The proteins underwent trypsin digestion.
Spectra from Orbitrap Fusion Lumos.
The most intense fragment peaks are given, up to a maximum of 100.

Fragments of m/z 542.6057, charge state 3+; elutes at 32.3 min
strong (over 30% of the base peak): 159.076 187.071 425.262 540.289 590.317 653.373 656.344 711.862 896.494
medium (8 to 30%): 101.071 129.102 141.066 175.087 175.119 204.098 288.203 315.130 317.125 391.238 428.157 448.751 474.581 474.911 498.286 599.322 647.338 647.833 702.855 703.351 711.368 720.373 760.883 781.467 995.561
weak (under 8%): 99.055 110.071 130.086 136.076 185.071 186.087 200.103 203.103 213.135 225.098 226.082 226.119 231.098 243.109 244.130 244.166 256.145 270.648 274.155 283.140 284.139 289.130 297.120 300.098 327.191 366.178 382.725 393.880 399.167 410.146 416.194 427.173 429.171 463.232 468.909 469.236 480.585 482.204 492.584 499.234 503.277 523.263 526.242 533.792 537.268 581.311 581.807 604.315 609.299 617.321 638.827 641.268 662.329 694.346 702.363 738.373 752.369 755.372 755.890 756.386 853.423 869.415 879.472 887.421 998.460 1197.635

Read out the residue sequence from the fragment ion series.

The precursor appears at m/z 542.6057 with charge 3+; its neutral mass is 1624.795 Da.

The y series goes from the C-terminus, and its starting value is water plus a proton (19.018):
y1 175.119: +156.101 = R
y2 288.203: +113.084 = L/I
y3 425.262: +137.059 = H
y4 540.289: +115.027 = D
y5 653.373: +113.084 = L/I
y6 781.467: +128.094 = K
y7 896.494: +115.027 = D
y8 995.561: +99.067 = V
y? 1197.635: +202.074 = perhaps A + M, or D + S (order unknown)
Gap from the last y ion to MH+: 428.17 = residues left unassigned

b-ion series, N-terminus onward, starting at 1.007 (a proton):
b? 187.071: +186.064 = perhaps W, or A + D, or E + G (order unknown)
b? 315.130: +128.059 = Q
b? 429.171: +114.041 = N

Combined: [gap 186.064]QN[gap 202.074]VDKLDHLR. These steps give only the mass of each gap. L = Leu or Ile.

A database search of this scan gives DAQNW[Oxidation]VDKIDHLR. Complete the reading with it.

The gap of 186.064 is DA, calculated 186.064.
The gap of 202.074 is W[Oxidation], calculated 202.074.
The peptide's calculated mass is 1624.796 Da.

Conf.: 90%
Annotated peaks: 175.119 y1 | 288.203 y2 | 425.262 y3 | 213.135 y3 2+ | 540.289 y4 | 270.648 y4 2+ | 653.373 y5 | 327.191 y5 2+ | 781.467 y6 | 391.238 y6 2+ | 896.494 y7 | 448.751 y7 2+ | 995.561 y8 | 498.286 y8 2+ | 1197.635 y9 | 599.322 y9 2+ | 656.344 y10 2+ | 720.373 y11 2+ | 480.585 y11 3+ | 755.890 y12 2+ | 187.071 b2 | 315.130 b3 | 429.171 b4 | 523.263 y4-NH3 | 382.725 y6-NH3 2+ | 879.472 y7-NH3 | 590.317 y9-H2O 2+ | 647.338 y10-H2O 2+ | 647.833 y10-NH3 2+ | 711.368 y11-H2O 2+ | 711.862 y11-NH3 2+ | 297.120 b3-H2O | 159.076 a2 | 200.103 int AQ | 243.109 int QN | 244.130 int DK | 289.130 int NW[Oxidation]-CO | 317.125 int NW[Oxidation] | 366.178 int IDH | 416.194 int NW[Oxidation]V | 101.071 Q immonium | 110.071 H immonium | 756.386 y12 2+ M+1